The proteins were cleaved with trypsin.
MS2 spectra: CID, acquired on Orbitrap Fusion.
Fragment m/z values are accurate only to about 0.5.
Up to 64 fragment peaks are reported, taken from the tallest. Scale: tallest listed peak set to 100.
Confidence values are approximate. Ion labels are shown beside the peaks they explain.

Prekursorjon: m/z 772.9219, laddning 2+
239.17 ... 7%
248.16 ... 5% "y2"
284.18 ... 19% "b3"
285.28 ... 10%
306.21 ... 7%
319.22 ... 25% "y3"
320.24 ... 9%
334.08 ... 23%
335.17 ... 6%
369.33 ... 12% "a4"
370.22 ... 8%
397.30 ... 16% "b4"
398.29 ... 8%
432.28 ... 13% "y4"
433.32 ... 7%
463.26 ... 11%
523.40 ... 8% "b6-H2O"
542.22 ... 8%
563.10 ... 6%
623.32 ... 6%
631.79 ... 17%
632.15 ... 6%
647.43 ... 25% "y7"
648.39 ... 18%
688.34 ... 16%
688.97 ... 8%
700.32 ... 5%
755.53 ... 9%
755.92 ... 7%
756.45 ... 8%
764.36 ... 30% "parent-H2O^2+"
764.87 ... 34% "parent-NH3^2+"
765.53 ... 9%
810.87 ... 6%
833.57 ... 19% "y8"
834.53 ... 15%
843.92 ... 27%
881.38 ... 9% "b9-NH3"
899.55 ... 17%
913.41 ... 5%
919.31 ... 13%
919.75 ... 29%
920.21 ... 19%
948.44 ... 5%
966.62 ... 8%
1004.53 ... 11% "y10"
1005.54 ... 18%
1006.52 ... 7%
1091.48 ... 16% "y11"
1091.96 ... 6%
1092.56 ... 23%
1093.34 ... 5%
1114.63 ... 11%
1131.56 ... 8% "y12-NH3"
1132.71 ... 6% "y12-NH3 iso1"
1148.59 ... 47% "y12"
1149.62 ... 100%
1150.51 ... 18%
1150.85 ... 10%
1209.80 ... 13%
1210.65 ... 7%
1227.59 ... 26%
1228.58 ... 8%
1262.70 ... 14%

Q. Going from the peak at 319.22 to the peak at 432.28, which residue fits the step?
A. A residue mass of 113.08, that of leucine or isoleucine (L/I), matches the observed gap of 113.06.

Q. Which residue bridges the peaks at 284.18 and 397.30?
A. The spacing comes out at 113.12. That corresponds to leucine or isoleucine (L/I), residue mass 113.08.

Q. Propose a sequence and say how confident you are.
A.
1. VALIGSGNWGSAIATK [almost certain]

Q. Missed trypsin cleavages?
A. None present.